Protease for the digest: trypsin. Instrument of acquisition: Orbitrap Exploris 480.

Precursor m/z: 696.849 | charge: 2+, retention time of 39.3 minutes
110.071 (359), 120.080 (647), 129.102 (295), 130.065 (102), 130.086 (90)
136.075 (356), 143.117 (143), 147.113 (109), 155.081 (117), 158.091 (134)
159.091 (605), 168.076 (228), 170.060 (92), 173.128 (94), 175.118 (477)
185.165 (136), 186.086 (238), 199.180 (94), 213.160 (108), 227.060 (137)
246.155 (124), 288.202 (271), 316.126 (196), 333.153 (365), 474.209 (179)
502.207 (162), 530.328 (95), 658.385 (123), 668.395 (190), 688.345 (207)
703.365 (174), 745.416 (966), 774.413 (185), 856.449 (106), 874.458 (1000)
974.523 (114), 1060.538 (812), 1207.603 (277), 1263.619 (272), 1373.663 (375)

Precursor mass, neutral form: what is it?
The m/z less the proton mass (1.00728), all multiplied by 2, is 1391.683 Da.

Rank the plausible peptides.
QGFWESQLELR
Estimated probability: 99%

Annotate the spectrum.
120.080: imm(F), 158.091: a2, 159.091: imm(W), 168.076: b2-H2O, 175.118: y1, 186.086: b2, 288.202: y2, 316.126: b3-NH3, 333.153: b3, 502.207: b4-NH3, 530.328: y4, 658.385: y5, 745.416: y6, 856.449: y7-H2O, 874.458: y7, 1060.538: y8, 1207.603: y9

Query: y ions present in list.
y1, y2, y4, y5, y6, y7, y8 and y9.

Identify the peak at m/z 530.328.
mz=530.328; ion=y4; description=the last 4 residues (LELR), charge 1+

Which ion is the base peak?
Peak at m/z 874.458, assigned y7: the last 7 residues (ESQLELR), charge 1+.